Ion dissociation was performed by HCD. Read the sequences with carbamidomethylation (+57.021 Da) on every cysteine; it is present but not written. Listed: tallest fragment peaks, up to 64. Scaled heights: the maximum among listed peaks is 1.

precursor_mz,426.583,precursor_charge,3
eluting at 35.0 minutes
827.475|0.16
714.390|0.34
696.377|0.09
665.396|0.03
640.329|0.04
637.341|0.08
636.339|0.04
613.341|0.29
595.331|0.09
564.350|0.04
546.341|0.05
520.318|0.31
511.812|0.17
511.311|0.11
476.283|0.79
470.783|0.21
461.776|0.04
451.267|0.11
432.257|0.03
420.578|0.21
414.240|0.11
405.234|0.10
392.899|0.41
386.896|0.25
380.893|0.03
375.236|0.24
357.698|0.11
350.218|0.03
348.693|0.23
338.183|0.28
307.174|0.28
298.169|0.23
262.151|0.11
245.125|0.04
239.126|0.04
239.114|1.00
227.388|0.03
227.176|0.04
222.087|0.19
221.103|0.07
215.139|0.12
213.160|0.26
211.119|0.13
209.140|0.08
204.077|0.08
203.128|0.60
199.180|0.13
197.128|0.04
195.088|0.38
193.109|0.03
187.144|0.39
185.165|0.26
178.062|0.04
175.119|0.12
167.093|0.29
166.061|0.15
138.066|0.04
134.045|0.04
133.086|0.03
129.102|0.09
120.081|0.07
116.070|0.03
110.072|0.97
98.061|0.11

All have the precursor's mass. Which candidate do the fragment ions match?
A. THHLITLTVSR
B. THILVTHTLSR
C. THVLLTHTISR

C, which is THVLLTHTISR.

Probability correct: 99%
Assigned peaks: 110.072 Imm-H, 175.119 y1, 185.165 internal VL-CO, 187.144 internal LT-CO, 197.128 internal LT-H2O, 199.180 internal LL-CO, 211.119 a2, 213.160 internal VL, 215.139 internal LT, 221.103 b2-H2O, 227.176 internal LL, 239.114 b2, 245.125 y2-NH3, 262.151 y2, 298.169 y5-H2O^2, 307.174 y5^2, 338.183 b3, 348.693 y6-H2O^2, 350.218 internal HVL, 357.698 y6^2, 375.236 y3, 392.899 y10^3, 405.234 y7-H2O^2, 414.240 y7^2, 420.578 prec-H2O^3, 451.267 b4, 461.776 y8-H2O^2, 470.783 y8^2, 476.283 y4, 511.311 y9-H2O^2, 520.318 y9^2, 546.341 b5-H2O, 564.350 b5, 595.331 y5-H2O, 613.341 y5, 665.396 b6, 696.377 y6-H2O, 714.390 y6, 827.475 y7